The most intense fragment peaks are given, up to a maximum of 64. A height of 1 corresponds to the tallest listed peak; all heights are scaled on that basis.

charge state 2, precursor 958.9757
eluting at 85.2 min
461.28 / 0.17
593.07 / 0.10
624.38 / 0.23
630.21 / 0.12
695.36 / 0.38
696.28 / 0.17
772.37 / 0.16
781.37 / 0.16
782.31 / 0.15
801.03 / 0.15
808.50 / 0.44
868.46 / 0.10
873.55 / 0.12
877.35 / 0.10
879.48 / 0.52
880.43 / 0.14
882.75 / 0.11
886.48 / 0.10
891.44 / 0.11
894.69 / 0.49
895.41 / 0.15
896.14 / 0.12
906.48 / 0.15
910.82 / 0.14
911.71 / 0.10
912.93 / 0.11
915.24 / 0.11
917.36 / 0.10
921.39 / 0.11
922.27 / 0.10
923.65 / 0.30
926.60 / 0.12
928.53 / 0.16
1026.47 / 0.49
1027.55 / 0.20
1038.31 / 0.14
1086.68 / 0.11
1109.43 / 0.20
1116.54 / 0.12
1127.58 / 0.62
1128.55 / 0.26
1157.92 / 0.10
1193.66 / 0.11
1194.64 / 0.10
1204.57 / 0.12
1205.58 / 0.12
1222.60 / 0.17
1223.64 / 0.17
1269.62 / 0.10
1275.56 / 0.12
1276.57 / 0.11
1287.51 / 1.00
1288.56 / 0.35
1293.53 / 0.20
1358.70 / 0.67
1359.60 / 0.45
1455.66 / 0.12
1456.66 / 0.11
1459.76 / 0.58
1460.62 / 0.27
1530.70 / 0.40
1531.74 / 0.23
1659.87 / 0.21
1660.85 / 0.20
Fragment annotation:
461.28 → y5
624.38 → y6 +Y
695.36 → y7 +A
808.50 → y8 +L
879.48 → y9 +A
1026.47 → y10 +F
1127.58 → y11 +T
1287.51 → y12 +C[Carbamidomethyl]
1358.70 → y13 +A
1459.76 → y14 +T
1530.70 → y15 +A
1659.87 → y16 +E
894.69 → y17 2+ +K
630.21 → b6
891.44 → b8 +C[Carbamidomethyl]T
1038.31 → b9 +F
1109.43 → b10 +A
1222.60 → b11 +L
1293.53 → b12 +A
801.03 → b15 2+ +YGS
1269.62 → y12-H2O
772.37 → b7-H2O
873.55 → b8-H2O
1204.57 → b11-H2O
1275.56 → b12-H2O
696.28 → y7 isotope
880.43 → y9 isotope
1027.55 → y10 isotope
1128.55 → y11 isotope
1288.56 → y12 isotope
1359.60 → y13 isotope
1460.62 → y14 isotope
1531.74 → y15 isotope
1660.85 → y16 isotope
Sequence: EKEATAC[Carbamidomethyl]TFALAYGSAVK (99%)
PTMs: carbamidomethylation on C7
Elemental formula: C84H133N21O28S
Theoretical neutral mass: 1915.9350 Da
Explained intensity: 73%
Neutral mass: 1915.937 Da

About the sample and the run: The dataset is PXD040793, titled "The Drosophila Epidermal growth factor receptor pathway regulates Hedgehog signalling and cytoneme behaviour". Species: Drosophila melanogaster. Experimental condition: material: whole larvae; genotype: act-Gal4, Gal80ts > UAS-Ihog-RFP; treatment: RFP-Trap pull-down of Ihog-RFP; time: 18 h transgene expression; extract: RFP-Trap immunoprecipitate. The protein sample was treated with trypsin for digestion. Spectra from LTQ Orbitrap Velos, fragmentation method CID. Expect fragment mass errors of up to 0.5 m/z.